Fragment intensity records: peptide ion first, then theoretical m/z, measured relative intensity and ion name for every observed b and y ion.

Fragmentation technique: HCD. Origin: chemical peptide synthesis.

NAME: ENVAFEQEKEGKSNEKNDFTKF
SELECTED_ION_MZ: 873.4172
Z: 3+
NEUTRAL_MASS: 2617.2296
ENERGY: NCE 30
M/Z	RA	assignment
166.086	3	y1
244.093	100	b2
294.181	29	y2
343.161	45	b3
395.229	9	y3
414.198	16	b4
542.297	13	y4
561.267	5	b5
615.293	5	y10++
657.324	3	y5
679.341	2	y11++
690.309	2	b6
707.852	6	y12++
771.367	6	y6
772.373	5	y13++
836.420	6	y14++
860.395	1	b15++
899.462	6	y7
900.942	6	y15++
964.971	9	y16++
1028.505	4	y8
1029.492	27	y17++
1038.977	4	b18++
1103.027	38	y18++
1112.511	2	b19++
1138.545	48	y19++
1142.548	4	y9
1163.035	7	b20++
1188.079	12	y20++
1204.548	3	b10
1229.580	9	y10
1414.696	4	y12
1543.739	2	y13

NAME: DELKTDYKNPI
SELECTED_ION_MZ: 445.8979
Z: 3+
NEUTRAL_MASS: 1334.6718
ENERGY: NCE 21
M/Z	RA	assignment
132.102	9	y1
229.155	18	y2
245.077	32	b2
317.682	3	y5++
343.198	3	y3
351.669	2	b6++
358.161	3	b3
425.719	2	y7++
471.293	6	y4
489.766	14	y8++
497.248	8	b8++
546.308	100	y9++
554.269	18	b9++
602.796	19	b10++
610.830	6	y10++
634.356	6	y5
702.330	7	b6
850.430	5	y7
865.394	1	b7
993.489	4	b8

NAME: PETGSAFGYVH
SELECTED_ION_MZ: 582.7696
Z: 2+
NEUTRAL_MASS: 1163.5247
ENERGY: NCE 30
M/Z	RA	assignment
156.077	100	y1
227.103	97	b2
255.145	29	y2
328.150	26	b3
385.172	4	b4
418.208	8	y3
472.204	5	b5
475.230	23	y4
543.241	5	b6
622.298	26	y5
690.309	3	b7
693.336	14	y6
747.331	6	b8
837.389	23	y8
910.394	7	b9
938.437	72	y9
1009.463	7	b10
1067.479	23	y10

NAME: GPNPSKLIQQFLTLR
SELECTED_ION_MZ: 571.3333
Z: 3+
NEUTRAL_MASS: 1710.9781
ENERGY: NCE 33
M/Z	RA	assignment
155.081	37	b2
175.119	41	y1
269.124	14	b3
288.203	17	y2
389.251	59	y3
453.209	3	b5
468.269	3	b9++
502.335	93	y4
532.298	3	b10++
581.304	8	b6
630.395	23	y10++
649.403	100	y5
673.911	19	y11++
694.388	27	b7
722.438	96	y12++
777.462	86	y6
779.459	29	y13++
807.472	20	b8
905.520	69	y7
935.531	10	b9
1018.604	52	y8
1131.688	36	y9
1346.815	4	y11

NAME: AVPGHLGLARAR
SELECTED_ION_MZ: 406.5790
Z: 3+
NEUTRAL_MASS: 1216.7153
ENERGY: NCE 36
M/Z	RA	assignment
171.113	14	b2
175.119	25	y1
237.151	1	y4++
246.156	10	y2
322.204	35	y6++
378.746	70	y7++
402.257	1	y3
447.275	36	y8++
462.246	5	b5
473.294	6	y4
475.786	100	y9++
524.312	56	y10++
575.330	1	b6
586.378	5	y5
643.400	37	y6
756.484	24	y7

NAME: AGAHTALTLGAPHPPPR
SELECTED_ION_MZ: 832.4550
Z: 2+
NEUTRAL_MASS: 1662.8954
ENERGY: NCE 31
M/Z	RA	assignment
337.162	28	b4
438.210	32	b5
466.277	100	y4
509.247	29	b6
622.331	30	b7
700.389	42	y6
723.378	20	b8
771.426	29	y7
828.448	69	y8
941.532	24	y9
964.521	35	b11
1042.579	80	y10
1155.663	52	y11
1198.633	22	b13
1226.700	57	y12
1327.748	56	y13

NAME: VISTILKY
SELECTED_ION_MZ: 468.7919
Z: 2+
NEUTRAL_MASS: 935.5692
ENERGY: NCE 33
M/Z	RA	assignment
182.081	18	y1
213.160	57	b2
300.192	4	b3
310.176	88	y2
401.239	4	b4
423.260	42	y3
514.324	3	b5
536.344	12	y4
637.392	12	y5
724.424	100	y6
837.508	16	y7